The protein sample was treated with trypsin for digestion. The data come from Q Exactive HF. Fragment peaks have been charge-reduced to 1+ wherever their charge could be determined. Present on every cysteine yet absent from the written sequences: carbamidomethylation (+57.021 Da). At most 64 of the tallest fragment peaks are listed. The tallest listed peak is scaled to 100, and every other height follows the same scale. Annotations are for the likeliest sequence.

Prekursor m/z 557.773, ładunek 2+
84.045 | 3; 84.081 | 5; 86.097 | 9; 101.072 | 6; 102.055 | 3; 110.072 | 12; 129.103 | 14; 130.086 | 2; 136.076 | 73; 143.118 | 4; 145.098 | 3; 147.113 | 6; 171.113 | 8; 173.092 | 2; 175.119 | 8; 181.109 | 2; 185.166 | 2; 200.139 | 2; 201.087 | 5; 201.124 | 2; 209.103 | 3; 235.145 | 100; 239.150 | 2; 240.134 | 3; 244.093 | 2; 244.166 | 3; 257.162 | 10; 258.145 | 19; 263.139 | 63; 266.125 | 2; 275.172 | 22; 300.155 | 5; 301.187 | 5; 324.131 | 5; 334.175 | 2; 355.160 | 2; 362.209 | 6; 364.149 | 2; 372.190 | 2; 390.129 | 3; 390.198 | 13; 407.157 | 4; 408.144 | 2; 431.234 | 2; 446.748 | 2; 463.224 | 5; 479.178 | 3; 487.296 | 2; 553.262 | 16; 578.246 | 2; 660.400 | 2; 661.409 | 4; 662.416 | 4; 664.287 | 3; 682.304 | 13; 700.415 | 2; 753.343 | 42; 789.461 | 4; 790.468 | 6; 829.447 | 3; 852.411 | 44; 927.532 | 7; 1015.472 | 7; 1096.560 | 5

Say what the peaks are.
y1 +K: 147.11
y2 +Q: 275.17
y3 +D: 390.20
y4 +Y: 553.26
y5 +E: 682.30
y6 +A: 753.34
y7 +V: 852.41
y8 +Y: 1015.47
b2 +VY: 263.14
b3 +V: 362.21
y1-H2O: 129.10
y1-NH3: 130.09
y2-H2O: 257.16
y2-NH3: 258.15
y3-H2O: 372.19
a2: 235.15
internal VA-CO: 143.12
internal VA: 171.11
internal AE-CO: 173.09
internal AE: 201.09
internal DQ: 244.09
internal VAE: 300.16
internal YVA: 334.18
internal AEY: 364.15
internal YDQ: 407.16
internal AEYD: 479.18
E-H2O immonium: 84.05
K-NH3 immonium: 84.08
Q immonium: 101.07
E immonium: 102.06
Y immonium: 136.08

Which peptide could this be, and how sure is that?
VYVAEYDQK
Estimated confidence: 99%

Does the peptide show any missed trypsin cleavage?
There are none.

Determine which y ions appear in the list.
y1, y2, y3, y4, y5, y6, y7 and y8.

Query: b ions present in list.
b2 and b3.

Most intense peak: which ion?
The signal at m/z 235.145 is annotated a2: the first 2 residues (VY), charge 1+, minus CO.